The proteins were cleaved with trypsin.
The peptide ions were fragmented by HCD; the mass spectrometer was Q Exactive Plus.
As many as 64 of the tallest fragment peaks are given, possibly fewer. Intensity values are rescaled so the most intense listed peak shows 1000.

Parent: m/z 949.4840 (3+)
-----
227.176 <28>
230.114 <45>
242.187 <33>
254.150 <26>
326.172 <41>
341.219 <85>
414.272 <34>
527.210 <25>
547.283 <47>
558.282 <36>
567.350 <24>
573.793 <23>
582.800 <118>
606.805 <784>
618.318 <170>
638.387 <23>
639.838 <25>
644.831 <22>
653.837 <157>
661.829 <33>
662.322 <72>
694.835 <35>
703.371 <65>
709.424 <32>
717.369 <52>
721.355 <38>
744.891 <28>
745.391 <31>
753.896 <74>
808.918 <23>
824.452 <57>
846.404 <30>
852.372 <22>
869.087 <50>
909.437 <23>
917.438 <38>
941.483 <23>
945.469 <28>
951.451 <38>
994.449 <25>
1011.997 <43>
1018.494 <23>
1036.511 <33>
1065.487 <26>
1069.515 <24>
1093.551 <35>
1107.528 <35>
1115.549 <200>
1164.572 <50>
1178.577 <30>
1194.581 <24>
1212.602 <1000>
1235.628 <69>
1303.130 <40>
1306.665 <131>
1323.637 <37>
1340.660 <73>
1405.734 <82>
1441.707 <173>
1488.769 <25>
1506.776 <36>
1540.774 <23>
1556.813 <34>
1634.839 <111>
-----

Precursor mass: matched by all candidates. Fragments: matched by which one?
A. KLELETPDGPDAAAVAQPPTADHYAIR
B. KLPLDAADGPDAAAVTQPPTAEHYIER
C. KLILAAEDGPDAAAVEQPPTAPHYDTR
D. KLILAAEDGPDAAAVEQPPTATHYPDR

Answer: B
b and y ion matches: 3 for A, 31 for B, 2 for C and 2 for D.

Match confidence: 99%
Explained peaks:
  1212.602 y10
  606.805 y10 2+
  1115.549 y9
  1441.707 y12
  618.318 b13 2+
  653.837 b14 2+
  1306.665 b14
  582.800 b12 2+
  1634.839 b17
  1405.734 b15
  753.896 b16 2+
  1340.660 y11
  662.322 y11-NH3 2+
  1235.628 b13
  703.371 b15 2+
  824.452 b8
  717.369 y5
  869.087 y25 3+
  547.283 b11 2+
  230.114 internal TQ
  1011.997 y19 2+
  326.172 internal PLD
  1303.130 y25 2+
  721.355 y12 2+
  1323.637 y11-NH3
  1506.776 b16
  558.282 y9 2+
  1093.551 b11
  242.187 b2
  661.829 y11-H2O 2+
  709.424 b7
  745.391 b16-H2O 2+ iso1
  846.404 y6
  744.891 b16-H2O 2+
  1488.769 b16-H2O
  1069.515 y20 2+
  1194.581 y10-H2O
  567.350 b5
  573.793 b12-H2O 2+
  1540.774 y13
  638.387 b6
  1018.494 y8
  808.918 b17-H2O 2+
  644.831 b14-H2O 2+